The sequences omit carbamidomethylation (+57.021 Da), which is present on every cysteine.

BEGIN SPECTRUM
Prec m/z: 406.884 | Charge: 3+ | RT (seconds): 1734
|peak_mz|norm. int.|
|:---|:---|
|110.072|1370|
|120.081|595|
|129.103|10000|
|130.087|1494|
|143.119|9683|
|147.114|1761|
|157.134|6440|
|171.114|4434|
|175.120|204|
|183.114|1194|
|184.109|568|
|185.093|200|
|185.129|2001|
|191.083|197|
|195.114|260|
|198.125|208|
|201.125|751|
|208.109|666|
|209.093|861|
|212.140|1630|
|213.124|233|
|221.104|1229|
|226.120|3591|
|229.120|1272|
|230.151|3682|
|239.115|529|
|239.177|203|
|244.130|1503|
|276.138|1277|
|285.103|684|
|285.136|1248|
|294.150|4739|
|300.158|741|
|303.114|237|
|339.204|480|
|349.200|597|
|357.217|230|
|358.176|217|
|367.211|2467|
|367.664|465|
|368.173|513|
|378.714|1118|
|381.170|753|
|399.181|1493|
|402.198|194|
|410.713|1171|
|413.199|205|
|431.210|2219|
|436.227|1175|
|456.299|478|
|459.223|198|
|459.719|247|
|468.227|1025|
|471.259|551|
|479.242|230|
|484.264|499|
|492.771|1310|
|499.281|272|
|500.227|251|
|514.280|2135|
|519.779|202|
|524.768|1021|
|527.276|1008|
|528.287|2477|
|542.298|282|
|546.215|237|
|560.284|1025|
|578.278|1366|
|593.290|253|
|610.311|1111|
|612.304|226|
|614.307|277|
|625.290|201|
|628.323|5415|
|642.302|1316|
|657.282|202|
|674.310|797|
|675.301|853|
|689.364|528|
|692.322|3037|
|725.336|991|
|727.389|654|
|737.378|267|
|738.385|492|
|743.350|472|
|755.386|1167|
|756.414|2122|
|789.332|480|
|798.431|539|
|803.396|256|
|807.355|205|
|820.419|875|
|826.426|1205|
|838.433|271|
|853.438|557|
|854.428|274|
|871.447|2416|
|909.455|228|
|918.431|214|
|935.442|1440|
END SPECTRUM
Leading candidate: VALDKNFHM[Oxidation]K (99%)
Monoisotopic mass: 1217.6227 Da
Matched intensity: 64%
Cleavages seen: 9 of 9
Protein: Zyxin (ZYX, Q15942)
Organism: Homo sapiens
Neutral mass: 1217.630 Da
Fragment ions: [(147.114, "y_1"), (294.150, "y_2"), (431.210, "y_3"), (578.278, "y_4"), (692.322, "y_5"), (820.419, "y_6"), (410.713, "y_6^2+"), (935.442, "y_7"), (468.227, "y_7^2+"), (524.768, "y_8^2+"), (560.284, "y_9^2+"), (171.114, "b_2"), (129.103, "y_1-H2O"), (130.087, "y_1-NH3"), (230.151, "y_2-CH4SO"), (276.138, "y_2-H2O"), (367.211, "y_3-CH4SO"), (413.199, "y_3-H2O"), (514.280, "y_4-CH4SO"), (628.323, "y_5-CH4SO"), (675.301, "y_5-NH3"), (756.414, "y_6-CH4SO"), (803.396, "y_6-NH3"), (378.714, "y_6-CH4SO^2+"), (402.198, "y_6-NH3^2+"), (871.447, "y_7-CH4SO"), (436.227, "y_7-CH4SO^2+"), (459.223, "y_7-H2O^2+"), (492.771, "y_8-CH4SO^2+"), (528.287, "y_9-CH4SO^2+"), (143.119, "a_2"), (300.158, "internal ALD"), (357.217, "internal LDK"), (358.176, "internal DKN"), (399.181, "internal NFH"), (471.259, "internal LDKN"), (527.276, "internal KNFH"), (546.215, "internal NFHM[Oxidation]"), (110.072, "imm(H)"), (120.081, "imm(F)")]

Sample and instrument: Source species: Homo sapiens. Peptides were fragmented with HCD.